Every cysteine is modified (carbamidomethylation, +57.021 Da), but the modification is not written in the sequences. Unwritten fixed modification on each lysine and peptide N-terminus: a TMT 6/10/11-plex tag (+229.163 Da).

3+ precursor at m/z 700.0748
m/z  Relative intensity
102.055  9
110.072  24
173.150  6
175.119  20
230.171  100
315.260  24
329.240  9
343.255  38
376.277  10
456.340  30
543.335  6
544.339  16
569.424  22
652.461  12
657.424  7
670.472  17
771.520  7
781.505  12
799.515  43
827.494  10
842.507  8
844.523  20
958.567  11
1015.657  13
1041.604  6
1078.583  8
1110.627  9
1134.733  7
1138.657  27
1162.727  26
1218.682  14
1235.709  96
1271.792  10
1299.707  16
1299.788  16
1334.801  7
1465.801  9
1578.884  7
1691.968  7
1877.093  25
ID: ILLTEPPM[Oxidation]NPTKNR
Estimated confidence: 0.99
Next best: -
Mods: oxidation on M8
Molecular formula: C87[13C]8H162N22[15N]2O26S
Monoisotopic mass: 2097.2022 Da
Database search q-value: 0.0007
Source protein: Actin-related protein 2 (ACTR2, P61160)
Location: 107-120
Taxon: Homo sapiens
Order not shown by the fragments: P6-M8, P10-N13
Ions assigned: 175.12 -> y1 | 844.52 -> y5 | 958.57 -> y6 | 1299.71 -> y9 | 343.26 -> b1 | 456.34 -> b2 | 569.42 -> b3 | 670.47 -> b4 | 799.52 -> b5 | 827.49 -> y5-NH3 | 1041.60 -> y7-CH4SO | 1138.66 -> y8-CH4SO | 1235.71 -> y9-CH4SO | 1465.80 -> y11-CH4SO | 1578.88 -> y12-CH4SO | 1691.97 -> y13-CH4SO | 652.46 -> b4-H2O | 781.51 -> b5-H2O | 315.26 -> a1 | 771.52 -> a5 | 102.06 -> immonium E | 230.17 -> whole tag

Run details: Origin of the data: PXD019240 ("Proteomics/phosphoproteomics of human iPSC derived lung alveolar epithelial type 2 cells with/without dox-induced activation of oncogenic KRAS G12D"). Organism(s): Homo sapiens. Conditions of this sample: strain: iPSC line with NKX2-1 GFP and SFTPC tdTomato reporters; material: iPSC-derived alveolar epithelial type 2 cells; genotype: doxycycline-inducible KRAS G12D in AAVS1; extract: whole proteome; tmt mix: doxycycline vs vehicle. Proteolytic enzyme: trypsin. The measurements were made on Q Exactive HF-X. Multiply charged fragments may be listed at their singly charged m/z, since the data were charge-deconvoluted.